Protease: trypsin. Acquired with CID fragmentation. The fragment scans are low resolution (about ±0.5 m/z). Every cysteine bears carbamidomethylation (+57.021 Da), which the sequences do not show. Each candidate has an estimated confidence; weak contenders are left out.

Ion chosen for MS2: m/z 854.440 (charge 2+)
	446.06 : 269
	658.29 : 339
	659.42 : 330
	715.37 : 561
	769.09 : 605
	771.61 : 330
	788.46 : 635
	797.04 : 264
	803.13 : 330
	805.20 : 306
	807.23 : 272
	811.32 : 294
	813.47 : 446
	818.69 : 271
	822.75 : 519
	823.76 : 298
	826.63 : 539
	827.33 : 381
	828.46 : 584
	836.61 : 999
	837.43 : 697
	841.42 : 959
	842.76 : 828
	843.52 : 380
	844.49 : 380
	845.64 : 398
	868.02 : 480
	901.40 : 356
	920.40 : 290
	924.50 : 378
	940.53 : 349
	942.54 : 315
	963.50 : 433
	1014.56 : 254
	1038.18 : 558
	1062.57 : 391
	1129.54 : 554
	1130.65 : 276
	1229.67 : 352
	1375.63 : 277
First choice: MNAYVDLLNDILSAR
Probability correct: 90%
Modified residues: none | Theoretical neutral mass: 1706.8662 Da | Matched intensity: 20% | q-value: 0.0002 | Precursor neutral mass: 1706.865 Da
Ion assignments: 788.46 is y7, 1129.54 is y10, 845.64 is precursor-H2O^2, 901.40 is y8, 920.40 is b8, 1375.63 is b12, 1130.65 is y10+i, 807.23 is b7, 446.06 is y4, 1014.56 is y9